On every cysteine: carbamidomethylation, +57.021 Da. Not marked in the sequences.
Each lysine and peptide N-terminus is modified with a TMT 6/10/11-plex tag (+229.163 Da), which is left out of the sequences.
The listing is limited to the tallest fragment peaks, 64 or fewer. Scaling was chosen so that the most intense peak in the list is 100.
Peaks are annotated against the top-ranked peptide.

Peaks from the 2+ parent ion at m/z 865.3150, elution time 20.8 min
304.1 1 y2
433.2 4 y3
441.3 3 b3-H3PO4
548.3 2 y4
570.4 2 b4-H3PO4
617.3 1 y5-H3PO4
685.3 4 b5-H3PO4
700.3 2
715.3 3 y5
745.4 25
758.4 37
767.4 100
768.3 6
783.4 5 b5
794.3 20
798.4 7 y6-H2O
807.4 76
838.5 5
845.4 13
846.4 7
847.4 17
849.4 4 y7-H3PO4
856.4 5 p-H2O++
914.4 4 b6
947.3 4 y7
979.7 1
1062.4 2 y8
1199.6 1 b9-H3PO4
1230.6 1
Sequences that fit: {"AAS(+79.97)EDMTS(+79.97)DEER": "probable, 85%", "AAS(+79.97)EDMT(+79.97)SDEER": "outside chance, 5%"}
Localization is not certain.
Mods: phosphorylation on S3 and phosphorylation on S8 | Mass error: +0.0 ppm | Explained intensity: 14% | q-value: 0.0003 | Protein match: Protein capicua homolog (CIC, Q96RK0) | Position in protein: 1338-1349 | Protein's organism: Homo sapiens | Residues whose order the peaks leave open: A1-E4, E11-R12

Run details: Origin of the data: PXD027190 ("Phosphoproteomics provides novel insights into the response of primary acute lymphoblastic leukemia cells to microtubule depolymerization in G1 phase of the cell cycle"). Biological source: Homo sapiens. Recorded for this sample: strain: ALL-5 primary acute lymphoblastic leukemia cells; material: cells (G1 phase, elutriated); health: acute lymphoblastic leukemia; medium: Iscove's Modified Dulbecco's Medium with supplements; extract: phosphopeptide enriched (TiO2 and Fe-NTA). Digestion protease: trypsin. Instrument: Orbitrap Fusion Lumos. Low-resolution MS/MS; allow 0.5 m/z on fragment masses.